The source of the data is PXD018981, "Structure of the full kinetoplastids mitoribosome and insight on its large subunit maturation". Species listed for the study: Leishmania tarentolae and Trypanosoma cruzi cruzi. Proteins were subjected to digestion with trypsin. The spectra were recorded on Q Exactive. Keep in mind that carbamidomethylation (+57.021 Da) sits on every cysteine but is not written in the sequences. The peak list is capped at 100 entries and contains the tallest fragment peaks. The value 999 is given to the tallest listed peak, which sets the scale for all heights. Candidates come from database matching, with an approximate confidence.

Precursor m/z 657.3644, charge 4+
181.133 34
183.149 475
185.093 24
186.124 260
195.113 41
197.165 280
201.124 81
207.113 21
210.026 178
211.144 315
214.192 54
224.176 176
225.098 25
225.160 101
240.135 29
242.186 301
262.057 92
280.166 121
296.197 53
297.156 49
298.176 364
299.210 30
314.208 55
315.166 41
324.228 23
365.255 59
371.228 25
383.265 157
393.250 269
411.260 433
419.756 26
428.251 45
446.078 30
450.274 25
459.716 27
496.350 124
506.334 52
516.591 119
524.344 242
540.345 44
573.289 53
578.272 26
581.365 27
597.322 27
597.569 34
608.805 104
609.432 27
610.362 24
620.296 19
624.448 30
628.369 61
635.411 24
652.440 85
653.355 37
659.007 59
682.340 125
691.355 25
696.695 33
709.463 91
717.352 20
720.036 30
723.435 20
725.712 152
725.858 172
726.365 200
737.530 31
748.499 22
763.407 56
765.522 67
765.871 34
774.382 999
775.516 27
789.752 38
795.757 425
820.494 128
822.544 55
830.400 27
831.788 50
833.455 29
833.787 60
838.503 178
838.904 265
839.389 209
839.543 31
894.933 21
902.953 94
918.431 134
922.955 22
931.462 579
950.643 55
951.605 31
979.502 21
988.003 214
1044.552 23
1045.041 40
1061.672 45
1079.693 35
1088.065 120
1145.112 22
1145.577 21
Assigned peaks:
774.382,y13++
931.462,y16++
183.149,internal-LP-CO
411.260,internal-LPLS
795.757,y21+++
298.176,internal-PLS
211.144,internal-LP
242.186,b2
838.904,y14++
186.124,internal-GK
524.344,internal-PLSLI
988.003,y17++
726.365,y12++ M+1
224.176,b2-H2O
725.858,y12++
383.265,b7++
725.712,y19+++
918.431,y7
682.340,y11++
280.166,internal-PLS-H2O
1088.065,y19++
516.591,y13+++
608.805,y10++
225.160,b2-NH3
902.953,y15++
652.440,b6
201.124,internal-LS
765.522,b7
833.787,y22+++ M+1
659.007,y17+++
763.407,y20+++
822.544,b8
314.208,internal-LSL
950.643,b9
214.192,a2
296.197,internal-LSL-H2O
573.289,y9++
297.156,internal-GKE-H2O
1061.672,b10-H2O
428.251,internal-IGKE
540.345,b10++
315.166,internal-GKE
1079.693,b10
765.871,y13-NH3++
696.695,y18+++
737.530,a7
624.448,a6
299.210,internal-IGK
833.455,y22+++
581.365,internal-PLSLIG
459.716,y7++
830.400,y14-NH3++
371.228,internal-SLIG
635.411,b6-NH3
185.093,internal-PS
1044.552,y18++
324.228,internal-LPL
748.499,b7-NH3
922.955,y16-NH3++
979.502,y17-NH3++
1145.577,y9
Sequences that fit:
* KLPLSLIGKEPSFAARPCLNCVR (0.99)
Mods: only the fixed ones | Chemical formula: C116H196N34O31S2 | Calculated monoisotopic mass: 2625.4247 Da | Matched intensity: 76% | Cleavages seen: 15 of 22 | Protein: Uncharacterized protein (LtaPh_3408100, A0A640KRK2) | Species: Leishmania tarentolae | Measured neutral mass: 2625.428 Da